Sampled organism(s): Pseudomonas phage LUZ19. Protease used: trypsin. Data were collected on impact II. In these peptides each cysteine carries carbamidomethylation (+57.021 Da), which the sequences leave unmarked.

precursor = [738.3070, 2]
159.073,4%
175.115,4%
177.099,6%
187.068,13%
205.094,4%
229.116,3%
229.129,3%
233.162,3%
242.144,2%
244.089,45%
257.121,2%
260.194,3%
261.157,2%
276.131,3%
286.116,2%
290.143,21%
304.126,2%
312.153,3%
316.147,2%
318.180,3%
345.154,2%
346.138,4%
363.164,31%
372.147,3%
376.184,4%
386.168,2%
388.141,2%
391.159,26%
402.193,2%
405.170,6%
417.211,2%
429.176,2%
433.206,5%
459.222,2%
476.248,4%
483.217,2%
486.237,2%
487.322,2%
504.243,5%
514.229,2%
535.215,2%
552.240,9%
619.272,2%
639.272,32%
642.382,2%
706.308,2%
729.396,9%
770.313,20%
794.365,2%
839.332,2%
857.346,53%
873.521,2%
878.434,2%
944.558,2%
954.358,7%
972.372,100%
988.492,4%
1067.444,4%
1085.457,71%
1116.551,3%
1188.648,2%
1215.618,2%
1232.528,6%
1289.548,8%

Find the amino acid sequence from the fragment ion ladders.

The neutral mass is 1474.599 Da for the 2+ precursor at m/z 738.3070.

y ladder, read from the C-terminal end, beginning with water plus a proton (19.018):
y2 290.143: +271.125 = possibly D + R (order not shown)
y3 405.170: +115.027 = D
y4 552.240: +147.070 = F
y5 639.272: +87.032 = S
y6 770.313: +131.041 = M
y7 857.346: +87.033 = S
y8 972.372: +115.026 = D
y9 1085.457: +113.085 = L/I
y10 1232.528: +147.071 = F
y11 1289.548: +57.020 = G
Step from the last y ion to MH+: 186.06 = possibly A + D, or E + G (order not shown)

b series | from N-terminus | start H+ (1.007):
b? 187.068: +186.061 = possibly W, or A + D, or E + G (order not shown)
b? 244.089: +57.021 = G
b? 391.159: +147.070 = F
b? 504.243: +113.084 = L/I
b? 619.272: +115.029 = D
b? 706.308: +87.036 = S

Partial sequence: [186.061]GFLDSMSFD[271.125]. L is written for L/I.

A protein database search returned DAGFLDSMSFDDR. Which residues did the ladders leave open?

186.061: DA, 186.064 by calculation
271.125: DR, 271.128 by calculation
Calculated mass 1474.603 Da; observed 1474.599 Da.

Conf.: firm, 99%
Explained peaks: 187.068 b2 | 229.116 internal LD | 244.089 b3 | 276.131 internal AGF | 290.143 y2 | 318.180 internal GFL | 363.164 a4 | 376.184 internal FLD | 388.141 y3-NH3 | 391.159 b4 | 405.170 y3 | 429.176 y7++ | 433.206 internal GFLD | 476.248 a5 | 486.237 b5-H2O | 504.243 b5 | 535.215 y4-NH3 | 552.240 y4 | 619.272 b6 | 639.272 y5 | 706.308 b7 | 770.313 y6 | 839.332 y7-H2O | 857.346 y7 | 954.358 y8-H2O | 972.372 y8 | 1067.444 y9-H2O | 1085.457 y9 | 1232.528 y10 | 1289.548 y11